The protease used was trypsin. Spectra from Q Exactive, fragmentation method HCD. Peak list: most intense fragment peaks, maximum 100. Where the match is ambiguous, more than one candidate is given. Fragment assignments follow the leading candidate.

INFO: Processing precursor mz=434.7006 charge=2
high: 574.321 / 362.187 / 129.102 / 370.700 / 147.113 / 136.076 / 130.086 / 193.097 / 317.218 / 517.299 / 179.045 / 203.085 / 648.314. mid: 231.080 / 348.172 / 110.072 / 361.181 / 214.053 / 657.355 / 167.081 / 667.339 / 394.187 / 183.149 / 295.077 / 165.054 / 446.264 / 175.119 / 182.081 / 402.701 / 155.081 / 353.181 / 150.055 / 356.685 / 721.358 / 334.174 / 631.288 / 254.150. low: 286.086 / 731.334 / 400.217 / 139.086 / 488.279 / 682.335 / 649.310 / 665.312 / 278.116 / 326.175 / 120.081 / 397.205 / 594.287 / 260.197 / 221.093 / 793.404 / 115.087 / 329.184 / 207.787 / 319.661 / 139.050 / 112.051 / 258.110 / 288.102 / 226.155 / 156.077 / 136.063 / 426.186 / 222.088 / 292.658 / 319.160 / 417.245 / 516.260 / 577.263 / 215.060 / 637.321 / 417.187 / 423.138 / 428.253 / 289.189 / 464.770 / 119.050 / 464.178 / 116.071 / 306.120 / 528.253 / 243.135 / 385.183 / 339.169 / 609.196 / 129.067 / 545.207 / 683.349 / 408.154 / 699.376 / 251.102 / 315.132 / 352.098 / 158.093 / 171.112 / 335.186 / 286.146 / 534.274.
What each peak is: 147.113: y1, 260.197: y2, 317.218: y3, 446.264: y4, 517.299: y5, 574.321: y6, 721.358: y7, 361.181: y7++, 295.077: b2, 352.098: b3, 423.138: b4, 609.196: b6, 129.102: y1-H2O, 130.086: y1-NH3, 428.253: y4-H2O, 657.355: y7-CH4SO, 329.184: y7-CH4SO++, 231.080: b2-CH4SO, 288.102: b3-CH4SO, 545.207: b6-CH4SO, 402.701: p-CH4SO++, 426.186: p-NH3++, 258.110: internal GAE, 315.132: internal GAEG
Proposed peptide: M[Oxidation]M[Oxidation]GAEGLK (firm)
Modified residues: oxidation on M1 and oxidation on M2; Formula: C34H61N9O13S2; Error: +4.2 ppm; Share of listed intensity explained: 37%; Cleavages seen: 7 of 7; Precursor neutral mass: 867.387 Da